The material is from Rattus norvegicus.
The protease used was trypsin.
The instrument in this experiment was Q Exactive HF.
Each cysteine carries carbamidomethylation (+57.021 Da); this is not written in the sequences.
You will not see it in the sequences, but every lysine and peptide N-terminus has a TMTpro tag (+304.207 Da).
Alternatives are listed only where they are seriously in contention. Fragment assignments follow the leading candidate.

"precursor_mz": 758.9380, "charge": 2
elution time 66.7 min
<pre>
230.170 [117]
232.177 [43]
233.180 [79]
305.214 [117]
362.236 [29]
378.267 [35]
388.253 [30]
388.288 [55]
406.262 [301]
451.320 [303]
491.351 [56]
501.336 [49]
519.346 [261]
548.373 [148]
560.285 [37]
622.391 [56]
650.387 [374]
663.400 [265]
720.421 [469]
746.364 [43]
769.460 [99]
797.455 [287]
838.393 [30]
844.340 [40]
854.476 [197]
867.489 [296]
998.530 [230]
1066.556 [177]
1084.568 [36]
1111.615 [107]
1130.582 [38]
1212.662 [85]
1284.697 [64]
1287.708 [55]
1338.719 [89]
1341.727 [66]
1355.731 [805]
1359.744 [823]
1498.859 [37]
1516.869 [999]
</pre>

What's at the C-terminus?
K (lysine).

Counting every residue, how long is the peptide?
8 residues in total.

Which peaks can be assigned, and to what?
- whole tag, 305.214
- a1, 378.267
- b1, 406.262
- y1, 451.320
- a2, 491.351
- b2-H2O, 501.336
- b2, 519.346
- a3, 622.391
- b3, 650.387
- y3, 663.400
- y4, 720.421
- a4, 769.460
- b4, 797.455
- b5, 854.476
- y5, 867.489
- y6, 998.530
- b7, 1066.556
- y7, 1111.615
- precursor, 1516.869

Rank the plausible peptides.
TIMFGPDK
Reliability: 0.99

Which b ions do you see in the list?
b1, b2, b3, b4, b5 and b7.

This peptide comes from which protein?
Calnexin (Canx, P35565), residues 187 to 194; number of other genes with the same peptide: 1.

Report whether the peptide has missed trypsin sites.
No missed sites.